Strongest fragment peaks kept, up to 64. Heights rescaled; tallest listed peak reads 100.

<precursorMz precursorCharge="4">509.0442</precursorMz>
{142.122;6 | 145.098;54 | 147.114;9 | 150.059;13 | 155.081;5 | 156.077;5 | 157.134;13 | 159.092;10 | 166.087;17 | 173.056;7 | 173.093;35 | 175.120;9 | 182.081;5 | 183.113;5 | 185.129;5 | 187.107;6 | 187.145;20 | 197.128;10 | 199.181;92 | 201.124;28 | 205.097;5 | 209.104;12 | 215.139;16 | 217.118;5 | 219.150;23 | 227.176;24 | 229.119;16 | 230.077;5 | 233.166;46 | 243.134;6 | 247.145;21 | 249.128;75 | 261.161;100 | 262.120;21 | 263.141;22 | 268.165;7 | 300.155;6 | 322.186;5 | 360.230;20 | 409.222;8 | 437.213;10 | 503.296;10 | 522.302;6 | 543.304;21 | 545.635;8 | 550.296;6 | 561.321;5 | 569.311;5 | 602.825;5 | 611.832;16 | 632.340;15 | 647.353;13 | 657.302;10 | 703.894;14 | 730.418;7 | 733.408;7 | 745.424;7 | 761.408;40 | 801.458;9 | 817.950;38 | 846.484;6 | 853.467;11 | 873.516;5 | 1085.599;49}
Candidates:
1) LLTAIDIAHPDKIEQLSR | 99%
Mods: none
Elemental formula: C90H153N25O28
Calculated mass: 2032.1317 Da
Explained intensity: 36%
Bonds covered: 13 of 17
Observed mass: 2032.148 Da
Fragment ions:
* 175.120 = y1
* 199.181 = a2
* 227.176 = b2
* 300.155 = AID internal
* 322.186 = IAH internal
* 437.213 = DIAH internal
* 503.296 = y4
* 543.304 = y9²⁺
* 545.635 = y14³⁺
* 569.311 = y15³⁺
* 602.825 = y10-H2O²⁺
* 611.832 = y10²⁺
* 632.340 = y5
* 647.353 = y11²⁺
* 703.894 = y12²⁺
* 745.424 = y6
* 761.408 = y13²⁺
* 817.950 = y14²⁺
* 853.467 = y15²⁺
* 873.516 = y7
* 1085.599 = y9

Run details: Taxonomy: Nematostella vectensis. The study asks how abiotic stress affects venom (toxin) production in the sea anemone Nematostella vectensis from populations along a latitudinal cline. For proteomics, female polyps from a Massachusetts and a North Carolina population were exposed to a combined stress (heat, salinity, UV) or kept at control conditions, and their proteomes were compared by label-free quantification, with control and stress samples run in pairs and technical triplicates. Sample details: material: whole polyps (3 females pooled); strain: North Carolina population; treatment: control (20 °C, normal conditions). The digestion used trypsin. Instrument used: Q Exactive. Fragmentation used: HCD.